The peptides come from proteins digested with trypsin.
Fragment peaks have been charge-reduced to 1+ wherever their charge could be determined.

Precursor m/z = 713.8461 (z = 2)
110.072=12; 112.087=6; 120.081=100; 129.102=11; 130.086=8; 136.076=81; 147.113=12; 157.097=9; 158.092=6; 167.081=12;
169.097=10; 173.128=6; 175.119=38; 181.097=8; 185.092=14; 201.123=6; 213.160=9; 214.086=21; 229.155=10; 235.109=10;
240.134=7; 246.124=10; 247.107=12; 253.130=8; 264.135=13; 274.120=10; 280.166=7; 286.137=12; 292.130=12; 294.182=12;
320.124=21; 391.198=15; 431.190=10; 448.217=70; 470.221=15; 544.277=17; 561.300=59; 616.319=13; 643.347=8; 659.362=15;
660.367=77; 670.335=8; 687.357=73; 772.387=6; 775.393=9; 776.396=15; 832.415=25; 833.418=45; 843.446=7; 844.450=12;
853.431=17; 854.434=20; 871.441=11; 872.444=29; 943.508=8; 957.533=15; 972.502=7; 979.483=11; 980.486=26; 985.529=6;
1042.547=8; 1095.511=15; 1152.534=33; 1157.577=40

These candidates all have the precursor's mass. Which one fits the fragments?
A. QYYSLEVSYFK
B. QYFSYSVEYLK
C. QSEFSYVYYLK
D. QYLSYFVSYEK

The peptide is QYYSLEVSYFK (A). Matched b and y ions by option: 7 for A, 2 for B, 1 for C and 3 for D.

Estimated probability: 0.99
Assignments:
- 120.081: immonium F
- 129.102: y1-H2O
- 130.086: y1-NH3
- 136.076: immonium Y
- 147.113: y1
- 264.135: a2
- 274.120: b2-H2O
- 292.130: b2
- 294.182: y2
- 544.277: y4
- 643.347: y5
- 772.387: y6
- 972.502: y8